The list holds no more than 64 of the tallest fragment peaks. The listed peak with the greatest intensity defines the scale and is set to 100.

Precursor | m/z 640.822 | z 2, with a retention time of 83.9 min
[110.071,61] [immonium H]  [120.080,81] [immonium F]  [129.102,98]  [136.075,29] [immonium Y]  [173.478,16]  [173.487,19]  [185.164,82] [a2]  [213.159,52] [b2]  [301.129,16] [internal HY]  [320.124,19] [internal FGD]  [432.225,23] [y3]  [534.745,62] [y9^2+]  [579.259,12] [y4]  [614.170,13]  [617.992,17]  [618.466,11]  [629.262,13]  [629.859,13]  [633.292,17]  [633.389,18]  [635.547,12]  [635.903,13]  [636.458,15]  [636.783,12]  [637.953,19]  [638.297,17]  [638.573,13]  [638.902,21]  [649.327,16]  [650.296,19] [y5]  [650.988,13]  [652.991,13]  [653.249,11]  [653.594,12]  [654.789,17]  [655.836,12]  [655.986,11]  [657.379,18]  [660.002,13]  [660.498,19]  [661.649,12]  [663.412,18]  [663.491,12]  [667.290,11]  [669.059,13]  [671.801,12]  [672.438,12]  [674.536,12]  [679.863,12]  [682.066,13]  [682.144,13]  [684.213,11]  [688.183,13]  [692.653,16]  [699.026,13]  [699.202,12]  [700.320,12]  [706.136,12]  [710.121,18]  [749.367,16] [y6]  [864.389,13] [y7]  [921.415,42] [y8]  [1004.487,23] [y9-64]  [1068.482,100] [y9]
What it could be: {"VLFGDVAM(+15.99)HYI": "near certain, 99%"}
PTMs: oxidation on M8 | Chemical formula: C60H89N13O16S | Explained intensity: 46% | Bonds covered: 7 of 10 | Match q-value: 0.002 | Observed mass: 1279.629 Da | Residues whose order the peaks leave open: V1-L2, H9-I11

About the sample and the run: Taxonomy: Homo sapiens. Conditions of this sample: run type: fraction series; strain: SK-N-MC expressing HLA-A*02:01; material: cells; health: Ewing sarcoma; treatment: interferon gamma; dose: 100 IU/mL; time: 24 h; extract: HLA class I peptides (bb7.2 immunoprecipitation); fraction: 8. Was there a digestion step? No, the peptides were measured without protease treatment. For these measurements the instrument was Orbitrap Fusion and fragmentation was done by HCD.